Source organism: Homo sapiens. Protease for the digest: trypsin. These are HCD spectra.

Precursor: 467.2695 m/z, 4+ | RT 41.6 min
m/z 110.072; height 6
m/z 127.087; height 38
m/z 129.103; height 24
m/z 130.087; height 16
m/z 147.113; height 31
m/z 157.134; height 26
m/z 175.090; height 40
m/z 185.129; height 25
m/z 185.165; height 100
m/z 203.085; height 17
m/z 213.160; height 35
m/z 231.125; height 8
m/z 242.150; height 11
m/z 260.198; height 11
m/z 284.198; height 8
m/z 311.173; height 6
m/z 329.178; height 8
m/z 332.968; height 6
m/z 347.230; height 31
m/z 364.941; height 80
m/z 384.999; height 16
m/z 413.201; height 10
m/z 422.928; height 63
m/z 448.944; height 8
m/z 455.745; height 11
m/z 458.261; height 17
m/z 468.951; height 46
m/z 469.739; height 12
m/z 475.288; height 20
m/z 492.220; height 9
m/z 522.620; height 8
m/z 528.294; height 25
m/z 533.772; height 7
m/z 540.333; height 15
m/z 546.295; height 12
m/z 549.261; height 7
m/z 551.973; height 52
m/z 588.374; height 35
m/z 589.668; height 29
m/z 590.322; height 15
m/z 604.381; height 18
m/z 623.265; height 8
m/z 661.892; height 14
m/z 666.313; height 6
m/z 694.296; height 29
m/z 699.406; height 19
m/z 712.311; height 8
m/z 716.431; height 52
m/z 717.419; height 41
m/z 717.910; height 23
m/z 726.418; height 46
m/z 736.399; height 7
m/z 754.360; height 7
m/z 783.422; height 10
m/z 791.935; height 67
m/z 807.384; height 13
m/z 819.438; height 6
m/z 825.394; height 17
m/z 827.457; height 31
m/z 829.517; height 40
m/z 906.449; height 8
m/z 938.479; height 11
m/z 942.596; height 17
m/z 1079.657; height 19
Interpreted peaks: 147.113 y1 +K | 260.198 y2 +I | 347.230 y3 +S | 475.288 y4 +Q | 588.374 y5 +L | 716.431 y6 +Q | 829.517 y7 +I | 942.596 y8 +I | 1079.657 y9 +H | 540.333 y9^2 | 604.381 y10^2 +K | 661.892 y11^2 +D | 726.418 y12^2 +E | 791.935 y13^2 +M | 528.294 y13^3 | 827.457 y14^2 +A | 551.973 y14^3 | 589.668 y15^3 +L | 213.160 b2 +VL | 284.198 b3 +A | 129.103 y1-H2O | 130.087 y1-NH3 | 458.261 y4-NH3 | 699.406 y6-NH3 | 717.910 y12-NH3^2 | 783.422 y13-NH3^2 | 906.449 b8-H2O | 185.165 a2 | 157.134 internal LA-CO | 175.090 internal AM-CO | 185.129 internal LA | 203.085 internal AM | 242.150 internal IQ | 110.072 immonium H
Suggested sequence: VLAMEDKHIIQLQSIK
Confidence: 0.99
PTMs: none
Chemical formula: C83H144N22O24S
Precursor error: +2.4 ppm
Explained intensity: 64%
Bonds covered: 15 of 15
Protein match: Angiopoietin-2 (ANGPT2, O15123)
Protein positions: 195-210
Stretches of unproven order: none